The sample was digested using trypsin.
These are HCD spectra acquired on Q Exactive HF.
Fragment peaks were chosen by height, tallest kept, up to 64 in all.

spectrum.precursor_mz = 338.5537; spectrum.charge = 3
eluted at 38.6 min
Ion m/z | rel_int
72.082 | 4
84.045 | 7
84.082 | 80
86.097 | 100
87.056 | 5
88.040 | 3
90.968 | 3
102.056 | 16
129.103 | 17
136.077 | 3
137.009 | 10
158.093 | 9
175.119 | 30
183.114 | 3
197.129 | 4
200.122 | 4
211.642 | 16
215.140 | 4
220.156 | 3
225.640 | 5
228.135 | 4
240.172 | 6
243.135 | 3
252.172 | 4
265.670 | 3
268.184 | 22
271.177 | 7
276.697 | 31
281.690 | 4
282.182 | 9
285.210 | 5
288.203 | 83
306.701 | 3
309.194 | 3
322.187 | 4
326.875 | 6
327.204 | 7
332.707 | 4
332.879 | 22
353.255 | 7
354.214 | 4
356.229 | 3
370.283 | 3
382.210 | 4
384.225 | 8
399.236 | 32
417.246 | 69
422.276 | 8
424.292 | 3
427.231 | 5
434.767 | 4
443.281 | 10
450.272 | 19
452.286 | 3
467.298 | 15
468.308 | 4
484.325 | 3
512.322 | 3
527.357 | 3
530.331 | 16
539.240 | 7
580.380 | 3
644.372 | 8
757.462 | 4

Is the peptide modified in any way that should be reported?
No modifications to list.

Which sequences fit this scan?
1. KKINLELR - 99%

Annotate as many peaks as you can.
84.045 is imm. E-18, 84.082 is imm. K-17, 86.097 is imm. L/I, 87.056 is imm. N, 102.056 is imm. E, 129.103 is b2(2+), 158.093 is y1-17, 175.119 is y1, 200.122 is y3-18(2+), 215.140 is internal LE-28, 228.135 is internal IN, 240.172 is b2-17, 243.135 is internal LE, 265.670 is y4(2+), 271.177 is y2-17, 288.203 is y2, 332.879 is precursor-17(3+), 353.255 is b3-17, 356.229 is internal KIN, 370.283 is b3, 399.236 is y3-18, 417.246 is y3, 434.767 is y7-17(2+), 443.281 is y7(2+), 467.298 is b4-17, 484.325 is b4, 512.322 is y4-18, 530.331 is y4, 580.380 is b5-17, 644.372 is y5, 757.462 is y6

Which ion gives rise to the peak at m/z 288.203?
Peak m/z 288.203 -> y2: the last 2 residues (LR), charge 1+.

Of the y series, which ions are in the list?
y1, y2, y3, y4, y5, y6 and y7.

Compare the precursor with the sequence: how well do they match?
The theoretical value, m/z 338.5537, yields a relative error of 0.0 ppm.

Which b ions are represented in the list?
b2, b3 and b4.